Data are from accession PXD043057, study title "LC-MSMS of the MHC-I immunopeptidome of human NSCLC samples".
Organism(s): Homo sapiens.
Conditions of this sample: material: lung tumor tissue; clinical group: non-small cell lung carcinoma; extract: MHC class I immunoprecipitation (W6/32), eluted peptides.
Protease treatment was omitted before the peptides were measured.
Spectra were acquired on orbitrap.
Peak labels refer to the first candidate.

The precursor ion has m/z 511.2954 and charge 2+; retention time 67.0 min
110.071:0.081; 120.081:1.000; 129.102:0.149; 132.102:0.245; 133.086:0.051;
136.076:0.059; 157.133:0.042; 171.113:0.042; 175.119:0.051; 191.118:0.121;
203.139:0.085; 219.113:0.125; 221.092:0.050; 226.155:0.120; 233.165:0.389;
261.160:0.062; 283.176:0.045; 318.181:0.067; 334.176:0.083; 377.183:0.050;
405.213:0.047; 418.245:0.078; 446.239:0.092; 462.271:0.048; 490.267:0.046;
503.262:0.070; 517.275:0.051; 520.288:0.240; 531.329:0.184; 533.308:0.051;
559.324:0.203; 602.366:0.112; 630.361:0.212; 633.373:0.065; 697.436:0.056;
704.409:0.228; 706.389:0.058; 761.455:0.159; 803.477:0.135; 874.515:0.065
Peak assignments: 175.119 y1; 520.288 y4; 633.373 y5; 704.409 y6; 803.477 y7; 874.515 y8; 219.113 b2; 318.181 b3; 503.262 y4-NH3; 191.118 a2; 171.113 internal AV; 120.081 immonium F
Top hit: FAVAIPTFR - very strong, 99%
Modified residues: none
Molecular formula: C50H76N12O11
Precursor mass error: +0.6 ppm
Protein: Collagen alpha-3(VI) chain (COL6A3, P12111)
Position in protein: 1184-1192
Species: Homo sapiens
Observed mass: 1020.576 Da
Residues whose order the peaks leave open: P6-F8